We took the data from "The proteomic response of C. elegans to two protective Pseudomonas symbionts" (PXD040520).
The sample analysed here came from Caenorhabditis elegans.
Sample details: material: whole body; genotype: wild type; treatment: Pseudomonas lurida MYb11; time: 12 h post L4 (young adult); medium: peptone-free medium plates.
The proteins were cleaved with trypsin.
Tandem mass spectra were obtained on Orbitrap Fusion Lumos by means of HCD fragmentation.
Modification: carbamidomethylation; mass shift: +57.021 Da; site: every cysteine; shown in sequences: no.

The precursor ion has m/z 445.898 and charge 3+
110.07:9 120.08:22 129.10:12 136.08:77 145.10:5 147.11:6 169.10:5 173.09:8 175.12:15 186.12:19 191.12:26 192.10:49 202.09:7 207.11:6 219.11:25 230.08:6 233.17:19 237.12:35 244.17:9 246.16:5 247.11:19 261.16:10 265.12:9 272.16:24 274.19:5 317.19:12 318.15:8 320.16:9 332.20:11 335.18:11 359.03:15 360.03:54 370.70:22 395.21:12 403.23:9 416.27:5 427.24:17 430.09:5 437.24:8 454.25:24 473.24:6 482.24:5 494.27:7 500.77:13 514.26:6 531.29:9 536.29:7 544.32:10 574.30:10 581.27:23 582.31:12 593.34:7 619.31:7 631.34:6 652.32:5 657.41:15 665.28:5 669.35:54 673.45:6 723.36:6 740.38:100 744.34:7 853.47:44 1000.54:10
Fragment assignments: 175.12 [y1 +R] | 246.16 [y2 +A] | 317.19 [y3 +A] | 454.25 [y4 +H] | 582.31 [y5 +Q] | 669.35 [y6 +S] | 335.18 [y6++] | 740.38 [y7 +A] | 370.70 [y7++] | 853.47 [y8 +L] | 427.24 [y8++] | 1000.54 [y9 +F] | 500.77 [y9++] | 536.29 [y10++ +A] | 265.12 [b2 +YT] | 652.32 [y6-NH3] | 723.36 [y7-NH3] | 247.11 [b2-H2O] | 318.15 [b3-H2O] | 237.12 [a2] | 145.10 [internal-TA-CO] | 173.09 [internal-TA] | 191.12 [internal-AF-CO] | 219.11 [internal-AF] | 233.17 [internal-FL-CO] | 261.16 [internal-FL] | 272.16 [internal-LAS] | 320.16 [internal-TAF] | 332.20 [internal-AFL] | 110.07 [imm H] | 120.08 [imm F] | 136.08 [imm Y]
Best hit: YTAFLASQHAAR
Estimated confidence: firm
Other contenders: none
Monoisotopic mass: 1334.6731 Da
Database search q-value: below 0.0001
Measured neutral mass: 1334.672 Da
Order taken from the database: Y1-T2